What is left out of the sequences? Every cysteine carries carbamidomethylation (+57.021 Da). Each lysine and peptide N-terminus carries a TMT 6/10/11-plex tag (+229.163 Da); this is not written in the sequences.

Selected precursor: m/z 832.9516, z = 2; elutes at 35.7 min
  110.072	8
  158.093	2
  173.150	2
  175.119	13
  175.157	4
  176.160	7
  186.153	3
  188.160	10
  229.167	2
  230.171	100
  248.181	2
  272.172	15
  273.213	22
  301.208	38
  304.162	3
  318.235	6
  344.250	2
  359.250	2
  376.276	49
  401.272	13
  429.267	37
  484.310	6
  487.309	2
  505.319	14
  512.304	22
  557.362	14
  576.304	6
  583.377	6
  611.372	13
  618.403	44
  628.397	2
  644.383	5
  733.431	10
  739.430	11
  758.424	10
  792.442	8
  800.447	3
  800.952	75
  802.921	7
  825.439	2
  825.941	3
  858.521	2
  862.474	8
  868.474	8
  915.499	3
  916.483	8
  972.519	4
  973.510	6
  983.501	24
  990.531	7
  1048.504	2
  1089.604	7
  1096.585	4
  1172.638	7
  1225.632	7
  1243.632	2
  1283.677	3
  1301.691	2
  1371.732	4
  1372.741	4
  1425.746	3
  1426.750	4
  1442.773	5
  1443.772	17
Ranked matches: {"AQM[+15.9949]VQEDLEK": "almost certain"}
PTMs: oxidation on M3
Error: +1.8 ppm
From protein: Moesin (Msn, P26041)
Residues: 449-458
Neutral mass: 1663.889 Da
What each peak is:
  110.072	8 ?
  158.093	2 ?
  173.150	2 ?
  175.119	13 ?
  175.157	4 ?
  176.160	7 ?
  186.153	3 ?
  188.160	10 ?
  229.167	2 ?
  230.171	100 cleaved tag
  248.181	2 ?
  272.172	15 ?
  273.213	22 a1
  301.208	38 b1
  304.162	3 ?
  318.235	6 ?
  344.250	2 ?
  359.250	2 y1-NH3
  376.276	49 y1
  401.272	13 a2
  429.267	37 b2
  484.310	6 ?
  487.309	2 y2-H2O
  505.319	14 y2
  512.304	22 b3-CH4SO
  557.362	14 ?
  576.304	6 b3
  583.377	6 ?
  611.372	13 b4-CH4SO
  618.403	44 y3
  628.397	2 ?
  644.383	5 ?
  733.431	10 y4
  739.430	11 b5-CH4SO
  758.424	10 ?
  792.442	8 ?
  800.447	3 ?
  800.952	75 parent-CH4SO++
  802.921	7 ?
  825.439	2 ?
  825.941	3 ?
  858.521	2 ?
  862.474	8 y5
  868.474	8 b6-CH4SO
  915.499	3 ?
  916.483	8 ?
  972.519	4 y6-H2O
  973.510	6 y6-NH3
  983.501	24 b7-CH4SO
  990.531	7 y6
  1048.504	2 ?
  1089.604	7 y7
  1096.585	4 b8-CH4SO
  1172.638	7 y8-CH4SO
  1225.632	7 b9-CH4SO
  1243.632	2 ?
  1283.677	3 ?
  1301.691	2 ?
  1371.732	4 ?
  1372.741	4 ?
  1425.746	3 ?
  1426.750	4 ?
  1442.773	5 ?
  1443.772	17 ?

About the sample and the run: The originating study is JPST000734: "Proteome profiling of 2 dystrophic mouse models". This one is from Mus musculus. Proteome profiling of tibialis anterior muscle from wild-type C57BL/6 mice and two dystrophin-deficient Duchenne muscular dystrophy models (mdx and mdx52) at three ages, with three mice per group. Each age was analysed as one TMT10 set containing all three genotypes, then fractionated by peptide isoelectric focusing. Experimental condition: strain: C57BL/6 background; material: tibialis anterior muscle; health: mixed: healthy and Duchenne muscular dystrophy models; time: 16 weeks of age; multiplexed genotypes: wild type, mdx, mdx52 (3 mice each); fraction: IEF fraction 34. Protein cleavage by trypsin. The instrument in this experiment was Q Exactive; ions were fragmented by HCD.